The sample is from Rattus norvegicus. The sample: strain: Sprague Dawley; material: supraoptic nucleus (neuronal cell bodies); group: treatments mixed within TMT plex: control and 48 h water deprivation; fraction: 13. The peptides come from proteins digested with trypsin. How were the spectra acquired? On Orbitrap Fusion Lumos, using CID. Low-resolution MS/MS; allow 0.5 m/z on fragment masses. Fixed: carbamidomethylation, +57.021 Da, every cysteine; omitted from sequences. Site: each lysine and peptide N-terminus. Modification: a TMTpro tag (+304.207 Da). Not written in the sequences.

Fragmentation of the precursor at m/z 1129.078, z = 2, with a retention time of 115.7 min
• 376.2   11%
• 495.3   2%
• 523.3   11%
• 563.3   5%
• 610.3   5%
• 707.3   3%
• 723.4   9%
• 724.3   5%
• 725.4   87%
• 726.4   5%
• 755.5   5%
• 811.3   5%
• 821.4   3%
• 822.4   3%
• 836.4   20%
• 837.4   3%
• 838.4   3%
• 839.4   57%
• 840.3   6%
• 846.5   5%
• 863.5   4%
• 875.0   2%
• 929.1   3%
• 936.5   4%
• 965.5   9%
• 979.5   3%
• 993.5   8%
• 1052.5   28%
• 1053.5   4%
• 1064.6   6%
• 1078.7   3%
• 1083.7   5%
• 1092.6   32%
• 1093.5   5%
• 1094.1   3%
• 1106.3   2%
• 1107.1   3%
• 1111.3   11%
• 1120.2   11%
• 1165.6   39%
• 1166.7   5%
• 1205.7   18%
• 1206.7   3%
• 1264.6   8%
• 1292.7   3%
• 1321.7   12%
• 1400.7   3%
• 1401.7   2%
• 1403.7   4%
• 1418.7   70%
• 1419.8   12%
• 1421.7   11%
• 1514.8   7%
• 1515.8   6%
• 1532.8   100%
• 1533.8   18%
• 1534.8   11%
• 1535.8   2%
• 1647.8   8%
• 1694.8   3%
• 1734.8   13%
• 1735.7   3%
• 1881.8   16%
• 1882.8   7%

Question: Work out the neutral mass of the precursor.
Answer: 2256.141 Da; that is (m/z − 1.00728) times 2.

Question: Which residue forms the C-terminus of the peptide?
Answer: R, that is, arginine.

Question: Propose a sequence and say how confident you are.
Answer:
* AFSDNPGVLSELCSTLSR, probability 99%

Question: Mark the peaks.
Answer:
  376.2 b1
  495.3 a2
  523.3 b2
  563.3 y5
  610.3 b3
  707.3 b4-H2O
  723.4 y6
  724.3 y6 M+1
  725.4 b4
  726.4 b4 M+1
  811.3 a5
  821.4 b5-H2O
  822.4 b5-NH3
  836.4 y7
  837.4 y7 M+1
  839.4 b5
  840.3 b5 M+1
  936.5 b6
  965.5 y8
  993.5 b7
  1052.5 y9
  1053.5 y9 M+1
  1064.6 a8
  1092.6 b8
  1093.5 b8 M+1
  1120.2 prec-H2O++
  1165.6 y10
  1166.7 y10 M+1
  1205.7 b9
  1206.7 b9 M+1
  1264.6 y11
  1292.7 b10
  1321.7 y12
  1400.7 y13-H2O
  1403.7 b11-H2O
  1418.7 y13
  1419.8 y13 M+1
  1421.7 b11
  1514.8 y14-H2O
  1532.8 y14
  1533.8 y14 M+1
  1647.8 y15
  1694.8 b13
  1734.8 y16
  1735.7 y16 M+1
  1881.8 y17

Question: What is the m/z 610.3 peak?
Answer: m/z 610.3 corresponds to b3, i.e. the first 3 residues (AFS), charge 1+.

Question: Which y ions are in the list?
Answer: y5, y6, y7, y8, y9, y10, y11, y12, y13, y14, y15, y16 and y17.

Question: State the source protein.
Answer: Armadillo repeat-containing protein 6 (Armc6, A0A9K3Y7P0), residues 260 to 277.

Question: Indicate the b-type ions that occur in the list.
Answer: b1, b2, b3, b4, b5, b6, b7, b8, b9, b10, b11 and b13.